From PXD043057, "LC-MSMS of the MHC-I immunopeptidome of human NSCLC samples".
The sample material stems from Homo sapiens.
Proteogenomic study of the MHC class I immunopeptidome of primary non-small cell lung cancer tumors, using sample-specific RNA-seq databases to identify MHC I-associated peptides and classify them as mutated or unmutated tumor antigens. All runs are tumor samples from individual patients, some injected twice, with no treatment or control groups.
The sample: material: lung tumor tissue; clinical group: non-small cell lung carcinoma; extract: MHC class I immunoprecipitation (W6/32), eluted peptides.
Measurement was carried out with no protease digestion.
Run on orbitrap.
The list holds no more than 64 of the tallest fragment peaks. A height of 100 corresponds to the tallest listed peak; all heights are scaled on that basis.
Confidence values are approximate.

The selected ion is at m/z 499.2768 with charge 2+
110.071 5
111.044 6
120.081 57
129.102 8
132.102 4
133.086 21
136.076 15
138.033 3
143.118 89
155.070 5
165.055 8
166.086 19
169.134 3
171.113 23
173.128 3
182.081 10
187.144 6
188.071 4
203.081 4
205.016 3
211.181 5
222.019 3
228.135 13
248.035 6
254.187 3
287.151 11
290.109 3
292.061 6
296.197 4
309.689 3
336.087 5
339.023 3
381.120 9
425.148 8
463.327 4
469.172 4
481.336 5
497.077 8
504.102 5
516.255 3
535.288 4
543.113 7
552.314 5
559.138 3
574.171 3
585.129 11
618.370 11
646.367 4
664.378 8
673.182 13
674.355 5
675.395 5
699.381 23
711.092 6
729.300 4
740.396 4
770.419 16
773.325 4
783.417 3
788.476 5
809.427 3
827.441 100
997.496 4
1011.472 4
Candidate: GLGAFRTLY
Posterior probability: 99%
Calculated mass: 996.5393 Da
Precursor mass error: -0.2 ppm
Explained intensity: 54%
Backbone bonds with an ion: 5 of 8
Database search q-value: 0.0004
Order taken from the database: G1-L2, R6-L8
Peak labels:
- y1, 182.081
- y4, 552.314
- y5, 699.381
- y6, 770.419
- y7, 827.441
- b2, 171.113
- b3, 228.135
- y4-NH3, 535.288
- y7-H2O, 809.427
- a2, 143.118
- Imm-F, 120.081
- Imm-Y, 136.076